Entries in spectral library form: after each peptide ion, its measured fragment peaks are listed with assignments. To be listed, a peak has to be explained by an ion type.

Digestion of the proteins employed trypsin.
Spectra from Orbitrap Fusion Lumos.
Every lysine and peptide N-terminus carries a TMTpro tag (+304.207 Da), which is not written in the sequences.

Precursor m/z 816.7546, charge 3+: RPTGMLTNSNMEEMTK
- 305.214,17% "tag ion"
- 451.319,85% "y1"
- 461.315,11% "b1"
- 531.308,18% "b7^2"
- 552.367,100% "y2"
- 588.330,25% "b8^2"
- 588.832,33% "b8^2 iso1"
- 631.844,28% "b9^2"
- 632.348,31% "b9^2 iso1"
- 680.356,24% "b10-NH3^2"
- 683.406,65% "y3"
- 688.866,71% "b10^2"
- 754.384,18% "b11^2"
- 754.888,30% "b11^2 iso1"
- 794.440,16% "y4-H2O"
- 812.450,53% "y4"
- 941.491,39% "y5"
- 1072.526,11% "y6"
- 1376.726,13% "b10"
- 1377.735,18% "b10 iso1"
ID confidence: 0.99